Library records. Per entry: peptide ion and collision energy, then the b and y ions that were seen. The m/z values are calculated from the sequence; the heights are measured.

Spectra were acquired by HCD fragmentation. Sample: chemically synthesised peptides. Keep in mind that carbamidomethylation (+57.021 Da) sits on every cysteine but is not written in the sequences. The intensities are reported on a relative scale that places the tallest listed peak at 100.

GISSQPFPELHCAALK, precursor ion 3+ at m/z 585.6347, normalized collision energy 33
147.113 38 y1
171.113 68 b2
258.145 31 b3
260.197 12 y2
345.177 4 b4
350.184 6 y6++
402.271 6 y4
406.726 4 y7++
473.235 3 b5
519.774 92 y9++
562.302 19 y5
593.308 14 y10++
641.834 24 y11++
699.361 18 y6
812.445 19 y7
941.487 8 y8
1038.540 100 y9
1185.609 10 y10
1282.661 29 y11

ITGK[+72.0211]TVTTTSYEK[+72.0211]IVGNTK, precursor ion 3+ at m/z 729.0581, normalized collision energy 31
147.113 16 y1
215.139 22 b2
248.160 26 y2
362.203 19 y3
387.224 8 b7++
419.225 100 y4
437.748 1 b8++
472.277 12 b4
480.772 4 y8++
488.271 1 b9++
518.293 88 y5
562.303 4 y9++
573.324 11 b5
605.819 1 y10++
613.319 1 b11++
631.377 57 y6
672.393 21 b6
757.391 1 y13++
773.440 6 b7
806.925 1 y14++
831.493 50 y7
834.441 1 b14++
874.488 1 b8
912.485 4 b16++
957.507 6 y16++
960.536 28 y8
1062.568 1 b10
1123.599 12 y9
1210.631 13 y10
1225.631 2 b11
1311.679 2 y11
1354.674 5 b12
1412.727 2 y12
1513.774 1 y13
1554.790 1 b13

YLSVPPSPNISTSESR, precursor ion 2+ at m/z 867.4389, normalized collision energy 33
175.119 9 y1
262.151 4 y2
277.155 19 b2
364.187 11 b3
478.226 3 y4
495.746 7 y9++
539.262 3 y10++
587.789 4 y11++
636.315 100 y12++
666.305 3 y6
990.485 12 y9
1077.517 7 y10
1174.570 21 y11
1271.623 84 y12
1457.723 3 y14

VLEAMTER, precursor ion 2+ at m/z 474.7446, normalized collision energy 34
175.119 19 y1
213.160 20 b2
268.628 1 y4++
304.162 4 y2
342.202 2 b3
405.209 9 y3
413.239 1 b4
536.250 14 y4
607.287 46 y5
736.329 100 y6
849.413 26 y7

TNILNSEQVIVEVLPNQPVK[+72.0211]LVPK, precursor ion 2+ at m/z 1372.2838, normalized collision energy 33
147.113 11 y1
216.098 55 b2
244.166 40 y2
329.182 62 b3
343.234 12 y3
442.266 26 b4
456.318 9 y4
643.341 16 b6
656.434 29 y5
772.384 16 b7
852.555 38 y7
900.442 17 b8
999.511 54 b9
1112.595 12 b10
1191.710 100 y10
1211.663 11 b11
1304.794 29 y11
1403.862 11 y12
1532.905 19 y13
1631.973 14 y14

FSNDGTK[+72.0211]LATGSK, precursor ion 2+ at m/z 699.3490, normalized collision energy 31
147.113 28 y1
234.145 28 y2
235.108 76 b2
291.166 62 y3
349.151 14 b3
388.729 6 y7++
392.214 85 y4
439.253 13 y8++
463.251 100 y5
464.178 33 b4
525.277 10 y10++
576.335 77 y6
582.299 10 y11++
622.247 19 b6
625.815 8 y12++
776.451 56 y7
822.363 5 b7
877.499 56 y8
934.520 96 y9
1049.547 56 y10
1163.590 54 y11
1250.622 36 y12

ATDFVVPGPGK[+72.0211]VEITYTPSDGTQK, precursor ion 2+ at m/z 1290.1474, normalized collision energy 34
147.113 8 y1
173.092 10 b2
275.171 7 y2
288.119 48 b3
433.241 37 y4
435.187 50 b4
534.256 51 b5
548.267 8 y5
633.324 6 b6
635.299 5 y6
732.352 100 y7
833.400 44 y8
896.952 9 y16++
925.463 4 y17++
973.989 38 y18++
996.463 16 y9
1023.523 7 y19++
1097.511 37 y10
1102.542 7 b21++
1210.595 19 y11
1339.638 24 y12
1438.706 17 y13
1946.971 26 y18

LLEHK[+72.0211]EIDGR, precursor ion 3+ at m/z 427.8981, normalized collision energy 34
175.119 19 y1
227.175 4 b2
230.629 1 y4++
232.140 100 y2
347.167 25 y3
347.200 1 b5++
395.209 2 y6++
460.251 21 y4
463.738 46 y7++
493.277 1 b4
528.259 4 y8++
584.801 8 y9++
589.294 48 y5
693.393 1 b5
789.410 72 y6
822.436 4 b6
926.469 15 y7
1055.512 2 y8

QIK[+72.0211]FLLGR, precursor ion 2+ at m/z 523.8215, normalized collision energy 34
175.119 15 y1
232.140 29 y2
242.150 8 b2
345.224 32 y3
403.250 6 y6++
442.266 4 b3
458.309 51 y4
459.792 1 y7++
605.377 100 y5
805.493 96 y6
918.577 8 y7

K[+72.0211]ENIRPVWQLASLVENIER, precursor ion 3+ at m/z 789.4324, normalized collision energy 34
175.119 50 y1
304.162 5 y2
330.166 16 b2
444.209 10 b3
455.261 13 b7++
531.289 21 y4
548.301 33 b8++
612.330 71 b9++
660.331 42 y5
668.872 20 b10++
713.394 21 b5
759.400 79 y6
872.484 40 y7
905.502 6 y15++
909.515 48 b7
959.516 100 y8
1019.066 20 y17++
1030.553 91 y9
1095.595 50 b8
1096.589 30 b18++
1143.637 52 y10
1223.653 41 b9
1271.695 9 y11
1336.737 7 b10
1494.806 6 b12

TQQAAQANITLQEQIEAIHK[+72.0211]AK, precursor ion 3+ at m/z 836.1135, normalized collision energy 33
147.113 8 y1
218.150 10 y2
230.114 100 b2
358.172 32 b3
418.266 30 y3
429.209 21 b4
500.246 9 b5
555.319 74 y9++
555.325 74 y4
619.841 2 y10++
628.305 6 b6
668.409 18 y5
683.870 5 y11++
699.342 7 b7
739.446 33 y6
790.936 12 y13++
813.385 7 b8
847.478 5 y14++
868.489 56 y7
904.499 5 y15++
926.469 6 b9
940.018 10 y16++
981.573 32 y8
1004.047 3 y17++
1027.517 3 b10
1039.566 8 y18++
1075.084 5 y19++
1109.631 30 y9
1139.114 4 y20++
1140.601 4 b11
1238.674 45 y10
1366.733 38 y11
1479.817 26 y12
1580.864 38 y13
1693.948 7 y14
1807.991 7 y15
1879.028 4 y16

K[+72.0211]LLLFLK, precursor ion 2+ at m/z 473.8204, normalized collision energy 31
147.113 51 y1
260.197 35 y2
314.207 36 b2
407.265 37 y3
427.292 32 b3
520.349 29 y4
540.376 10 b4
633.433 100 y5
687.444 11 b5
746.517 35 y6
800.528 1 b6

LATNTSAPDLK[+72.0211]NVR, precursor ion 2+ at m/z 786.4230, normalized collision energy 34
175.119 6 y1
185.128 15 b2
274.187 2 y2
286.176 5 b3
388.230 5 y3
400.219 1 b4
457.259 10 y7++
492.777 2 y8++
501.267 5 b5
588.299 1 b6
588.346 5 y4
701.430 27 y5
816.457 4 y6
913.510 100 y7
984.547 32 y8
1071.579 43 y9
1172.627 22 y10
1286.670 8 y11
1387.718 4 y12